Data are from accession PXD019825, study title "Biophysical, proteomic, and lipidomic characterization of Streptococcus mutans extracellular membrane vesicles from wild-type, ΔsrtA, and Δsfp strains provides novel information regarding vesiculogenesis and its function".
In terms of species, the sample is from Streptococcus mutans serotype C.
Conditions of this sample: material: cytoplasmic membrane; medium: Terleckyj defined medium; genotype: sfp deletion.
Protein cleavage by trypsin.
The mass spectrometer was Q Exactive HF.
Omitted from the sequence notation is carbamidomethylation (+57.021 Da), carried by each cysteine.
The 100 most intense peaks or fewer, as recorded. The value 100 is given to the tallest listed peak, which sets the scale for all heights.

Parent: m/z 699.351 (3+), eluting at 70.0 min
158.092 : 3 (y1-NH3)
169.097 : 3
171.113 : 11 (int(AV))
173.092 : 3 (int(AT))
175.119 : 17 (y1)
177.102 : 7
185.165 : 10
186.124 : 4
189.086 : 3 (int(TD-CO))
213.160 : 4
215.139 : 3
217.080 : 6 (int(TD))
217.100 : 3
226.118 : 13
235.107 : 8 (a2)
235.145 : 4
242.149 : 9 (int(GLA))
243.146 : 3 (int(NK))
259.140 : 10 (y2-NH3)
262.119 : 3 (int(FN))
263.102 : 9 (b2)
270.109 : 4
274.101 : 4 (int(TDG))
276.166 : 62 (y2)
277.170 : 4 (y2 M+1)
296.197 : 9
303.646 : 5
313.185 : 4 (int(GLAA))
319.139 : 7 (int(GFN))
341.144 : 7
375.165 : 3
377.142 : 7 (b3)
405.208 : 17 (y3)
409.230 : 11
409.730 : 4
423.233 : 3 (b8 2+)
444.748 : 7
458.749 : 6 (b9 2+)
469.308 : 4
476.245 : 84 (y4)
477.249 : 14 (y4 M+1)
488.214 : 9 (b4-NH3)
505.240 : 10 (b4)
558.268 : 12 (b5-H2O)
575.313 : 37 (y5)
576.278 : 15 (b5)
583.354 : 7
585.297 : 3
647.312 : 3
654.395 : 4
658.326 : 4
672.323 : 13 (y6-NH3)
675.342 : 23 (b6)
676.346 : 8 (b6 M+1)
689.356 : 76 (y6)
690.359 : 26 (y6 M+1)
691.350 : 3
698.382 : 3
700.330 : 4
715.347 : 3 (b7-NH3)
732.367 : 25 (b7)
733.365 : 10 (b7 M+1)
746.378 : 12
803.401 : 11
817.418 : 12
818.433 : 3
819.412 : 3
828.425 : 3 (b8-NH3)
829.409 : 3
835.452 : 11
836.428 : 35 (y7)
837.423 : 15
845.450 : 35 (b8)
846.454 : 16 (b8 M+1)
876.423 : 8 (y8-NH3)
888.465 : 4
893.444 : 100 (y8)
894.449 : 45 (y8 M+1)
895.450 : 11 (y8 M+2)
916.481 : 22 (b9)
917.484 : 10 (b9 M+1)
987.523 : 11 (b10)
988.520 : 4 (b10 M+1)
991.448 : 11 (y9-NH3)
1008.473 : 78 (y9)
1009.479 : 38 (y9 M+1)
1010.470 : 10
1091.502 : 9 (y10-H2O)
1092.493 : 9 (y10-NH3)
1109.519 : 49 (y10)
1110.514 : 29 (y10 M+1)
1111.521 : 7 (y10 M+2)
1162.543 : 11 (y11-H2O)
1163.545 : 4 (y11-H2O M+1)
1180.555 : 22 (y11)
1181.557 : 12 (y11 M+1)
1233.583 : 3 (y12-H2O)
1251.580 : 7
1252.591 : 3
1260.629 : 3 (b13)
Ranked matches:
1. FDNKAVGLAATDGFNVAETR [almost certain, 99%]
PTMs: none; Chemical formula: C91H142N26O31; Monoisotopic mass: 2095.0334 Da; Cleavages seen: 18 of 19; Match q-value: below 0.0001; Protein's organism: Streptococcus mutans; Neutral mass: 2095.031 Da; Order not fixed by the main ion series: F1-D2